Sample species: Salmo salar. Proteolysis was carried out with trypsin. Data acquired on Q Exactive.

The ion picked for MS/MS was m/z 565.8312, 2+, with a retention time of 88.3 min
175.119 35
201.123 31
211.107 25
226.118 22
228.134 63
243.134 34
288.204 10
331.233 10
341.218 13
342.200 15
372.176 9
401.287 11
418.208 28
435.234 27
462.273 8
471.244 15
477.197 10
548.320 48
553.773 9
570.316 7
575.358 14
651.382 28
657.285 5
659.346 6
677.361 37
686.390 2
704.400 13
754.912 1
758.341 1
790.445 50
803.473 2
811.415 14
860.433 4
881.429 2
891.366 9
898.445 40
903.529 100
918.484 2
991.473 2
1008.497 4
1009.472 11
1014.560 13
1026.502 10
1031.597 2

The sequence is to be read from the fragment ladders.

Precursor (2+) at m/z 565.8312: neutral mass 1129.648 Da.

We read the y series from the C-terminus, starting from water plus a proton (19.018):
y1 175.119: +156.101 = R
y3 435.234: +260.115 = a gap that could be L/I + M(+15.99), or P + Y
y4 548.320: +113.086 = L/I
y5 677.361: +129.041 = E
y6 790.445: +113.084 = L/I
y7 903.529: +113.084 = L/I
y8 1031.597: +128.068 = Q
Subtracting the last y ion from MH+: 99.06 = V

b series from the N-terminal end, starting value H+ (1.007):
b2 228.134: +227.127 = a gap that could be A + R, or L/I + N, or Q + V
b3 341.218: +113.084 = L/I

From these steps alone: VQLLEL[260.115]R. L stands for leucine or isoleucine, which have the same mass.

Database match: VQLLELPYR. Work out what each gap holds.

260.115: PY, 260.116 by calculation
Whole peptide: calculated 1129.650 Da, measured 1129.648.

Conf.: confident
Peak labels: 175.119: y1, 211.107: b2-NH3, 228.134: b2, 243.134: LE internal, 341.218: b3, 418.208: y3-NH3, 435.234: y3, 548.320: y4, 659.346: y5-H2O, 677.361: y5, 790.445: y6, 903.529: y7, 1014.560: y8-NH3, 1031.597: y8
Probably mixed in: VEIEVPQSC[Carbamidomethyl]SYILR, 3+, precursor 564.96. Ions: 288.204: y2, 342.200: b3, 401.287: y3, 471.244: b4, 570.316: b5, 651.382: y5, 811.415: y6, 898.445: y7, 1026.502: y8